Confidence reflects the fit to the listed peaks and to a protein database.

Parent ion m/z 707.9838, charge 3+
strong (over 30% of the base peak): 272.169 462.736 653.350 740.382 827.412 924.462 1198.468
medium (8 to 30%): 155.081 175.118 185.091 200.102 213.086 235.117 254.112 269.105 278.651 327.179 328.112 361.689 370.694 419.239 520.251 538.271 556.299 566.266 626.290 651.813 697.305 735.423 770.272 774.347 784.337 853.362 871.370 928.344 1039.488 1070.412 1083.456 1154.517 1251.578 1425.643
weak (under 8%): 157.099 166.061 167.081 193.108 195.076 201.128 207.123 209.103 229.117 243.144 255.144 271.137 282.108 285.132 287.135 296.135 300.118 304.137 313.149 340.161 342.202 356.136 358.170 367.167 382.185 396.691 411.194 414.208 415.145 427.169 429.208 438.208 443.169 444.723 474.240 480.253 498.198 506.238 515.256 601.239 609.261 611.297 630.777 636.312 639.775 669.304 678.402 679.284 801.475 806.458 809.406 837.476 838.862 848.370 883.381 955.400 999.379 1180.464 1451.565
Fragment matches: 175.118 y1+, 272.169 y2+, 419.239 y3+, 556.299 y4+, 278.651 y4++, 653.350 y5+, 327.179 y5++, 740.382 y6+, 370.694 y6++, 827.412 y7+, 414.208 y7++, 924.462 y8+, 462.736 y8++, 1039.488 y9+, 520.251 y9++, 1154.517 y10+, 1251.578 y11+, 626.290 y11++, 1425.643 y13+, 200.102 b3+, 271.137 b4+, 358.170 b5+, 429.208 b6+, 566.266 b7+, 697.305 b8+, 784.337 b9+, 871.370 b10+, 1083.456 b12+, 1198.468 b13+, 255.144 y2-NH3+, 361.689 y6-H2O++, 809.406 y7-H2O+, 838.862 y15-NH3++, 340.161 b5-H2O+, 411.194 b6-H2O+, 853.362 b10-H2O+, 1180.464 b13-H2O+, 1451.565 b16-H2O+, 243.144 a4+, 538.271 a7+, 167.081 int SP-H2O, 185.091 int SP, 207.123 int PH-CO, 209.103 int AH, 213.086 int PD, 235.117 int PH, 269.105 int HM, 282.108 int SPD-H2O, 285.132 int HF, 296.135 int SAH, 300.118 int SPD, 328.112 int PDD, 356.136 int HMS, 382.185 int PHF, 415.145 int SPDD, 443.169 int HMSS
Assignment: GAAASAHMSSPDDPSSPHFPR (99%)
Modified residues: none | Formula: C89H132N28O31S | Calculated mass: 2120.9334 Da | Precursor mass error: -1.8 ppm | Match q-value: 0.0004 | Observed mass: 2120.930 Da

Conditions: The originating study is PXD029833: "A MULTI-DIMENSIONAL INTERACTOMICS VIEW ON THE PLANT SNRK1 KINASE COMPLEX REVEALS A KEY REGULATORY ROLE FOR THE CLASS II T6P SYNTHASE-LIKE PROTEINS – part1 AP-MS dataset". Taxonomy: Arabidopsis thaliana. Digestion protease: trypsin.